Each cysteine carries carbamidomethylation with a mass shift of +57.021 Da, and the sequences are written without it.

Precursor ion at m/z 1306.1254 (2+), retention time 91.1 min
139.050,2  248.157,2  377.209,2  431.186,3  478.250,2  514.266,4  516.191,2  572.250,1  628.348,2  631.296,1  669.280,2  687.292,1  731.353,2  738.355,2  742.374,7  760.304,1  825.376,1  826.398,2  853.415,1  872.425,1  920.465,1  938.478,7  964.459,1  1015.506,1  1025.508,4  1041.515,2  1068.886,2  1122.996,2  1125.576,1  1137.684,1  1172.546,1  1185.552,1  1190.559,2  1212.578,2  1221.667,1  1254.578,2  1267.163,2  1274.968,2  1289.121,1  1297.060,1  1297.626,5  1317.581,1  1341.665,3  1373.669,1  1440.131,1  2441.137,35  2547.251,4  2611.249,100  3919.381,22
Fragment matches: 2611.249 parent+, 2441.137 y22+, 742.374 b7+, 938.478 y8+, 1297.626 parent-NH3++, 1025.508 y9+, 514.266 b5+, 478.250 y4+, 248.157 y2+, 1041.515 b10+, 1212.578 y22-NH3++, 1122.996 y20++, 738.355 y6+, 1172.546 y21++, 920.465 y8-H2O+, 687.292 internal PVM[+15.9949]LDD
Candidates:
#1 AVPVM[+15.9949]LDDLATETDVSLSM[+15.9949]LTETK, probability 0.90
Chemical formula: C110H187N25O43S2
Error: -11.2 ppm
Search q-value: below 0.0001
From protein: Tudor and KH domain-containing protein (TDRKH, A0AAA9SM86)
Position in protein: 521-544
Taxon: Bos taurus
Observed mass: 2610.236 Da
Stretches of unproven order: A1-V2, L6-D7, D8-A10, T11-V15, L17-S18, M19-L20, T21-E22, T23-K24

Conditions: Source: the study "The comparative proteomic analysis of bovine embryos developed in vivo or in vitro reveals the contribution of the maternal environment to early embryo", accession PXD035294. The sample was sourced from Bos taurus. Recorded for this sample: material: pool of 4 embryos; time: 4-6 cell stage. Digestion: trypsin. Acquired on timsTOF.